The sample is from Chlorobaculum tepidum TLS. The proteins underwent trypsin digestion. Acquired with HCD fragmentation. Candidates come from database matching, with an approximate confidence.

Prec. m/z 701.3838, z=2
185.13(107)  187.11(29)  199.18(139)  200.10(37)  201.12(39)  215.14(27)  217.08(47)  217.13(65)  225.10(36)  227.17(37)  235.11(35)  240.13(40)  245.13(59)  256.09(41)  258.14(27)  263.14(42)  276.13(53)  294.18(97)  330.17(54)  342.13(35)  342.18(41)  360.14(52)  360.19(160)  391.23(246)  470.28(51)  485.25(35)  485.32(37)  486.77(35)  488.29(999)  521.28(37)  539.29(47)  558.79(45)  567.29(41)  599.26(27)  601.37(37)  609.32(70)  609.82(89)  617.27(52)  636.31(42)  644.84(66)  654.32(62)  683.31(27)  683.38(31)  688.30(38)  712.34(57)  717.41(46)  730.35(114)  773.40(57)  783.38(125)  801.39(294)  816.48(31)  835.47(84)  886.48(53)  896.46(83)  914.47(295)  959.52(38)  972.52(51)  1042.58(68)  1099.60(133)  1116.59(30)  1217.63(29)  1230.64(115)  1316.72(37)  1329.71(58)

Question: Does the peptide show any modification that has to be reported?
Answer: No, none.

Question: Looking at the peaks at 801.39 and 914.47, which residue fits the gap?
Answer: Peak-to-peak difference 113.08; matches leucine or isoleucine (L/I), residue mass 113.08.

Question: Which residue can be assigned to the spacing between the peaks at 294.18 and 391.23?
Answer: Between the peaks lies a gap of 97.05, matching proline (P), for which the residue mass is 97.05.

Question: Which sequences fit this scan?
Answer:
#1 IATGSHSFIPPFK	0.90

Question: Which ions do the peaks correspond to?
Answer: 488.29: y4, 914.47: b9, 801.39: b8, 391.23: y3, 783.38: b8-H2O, 185.13: b2, 294.18: y2, 609.82: y11++ 13C, 835.47: y7, 896.46: b9-H2O, 609.32: y11++, 644.84: y12++, 217.13: PF-CO internal, 654.32: b7, 245.13: PF internal, 773.40: a8, 886.48: a9, 972.52: y8, 470.28: y4-H2O, 539.29: a6, 558.79: y10++, 636.31: b7-H2O, 567.29: b6, 342.18: PPF internal, 521.28: y9-H2O++, 601.37: y5, 225.10: SH internal, 235.11: SF internal, 486.77: y8++, 485.25: HSFI internal, 1116.59: y10, 1217.63: y11